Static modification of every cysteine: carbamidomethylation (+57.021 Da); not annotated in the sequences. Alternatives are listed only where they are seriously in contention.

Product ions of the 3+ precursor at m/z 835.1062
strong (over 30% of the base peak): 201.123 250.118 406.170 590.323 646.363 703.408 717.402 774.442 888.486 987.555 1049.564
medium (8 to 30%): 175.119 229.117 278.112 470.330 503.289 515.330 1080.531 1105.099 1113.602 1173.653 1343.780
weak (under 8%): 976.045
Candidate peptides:
#1 NYQFSGGLHGVGISVVNALSTQVR	high
Elemental formula: C110H175N33O34
Monoisotopic mass: 2502.2979 Da
Mass error: -0.5 ppm
Cleavages seen: 11 of 23
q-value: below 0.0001
Protein: DNA topoisomerase 4 subunit B (parE, Q88DB2)
Location: 108-131
Measured neutral mass: 2502.297 Da
Fragment matches:
175.119: y1
201.123: internal IS
250.118: a2
278.112: b2
406.170: b3
503.289: y4
590.323: y5
703.408: y6
774.442: y7
888.486: y8
976.045: y20(2+)
987.555: y9
1049.564: y21(2+)
1105.099: y22-NH3(2+)
1113.602: y22(2+)
1173.653: y11

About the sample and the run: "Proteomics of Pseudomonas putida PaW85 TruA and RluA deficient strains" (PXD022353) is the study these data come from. The sample is from Pseudomonas putida KT2440. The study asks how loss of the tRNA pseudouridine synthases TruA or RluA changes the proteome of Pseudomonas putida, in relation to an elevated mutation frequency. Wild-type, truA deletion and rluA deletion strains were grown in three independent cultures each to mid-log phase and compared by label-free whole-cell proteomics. Experimental condition: strain: PaW85 (KT2440 isogenic); material: whole cells; genotype: wild type; medium: M9 glucose + casamino acids; time: mid-log phase. Proteins were cut into peptides with trypsin. The measurements were made on LTQ Orbitrap XL.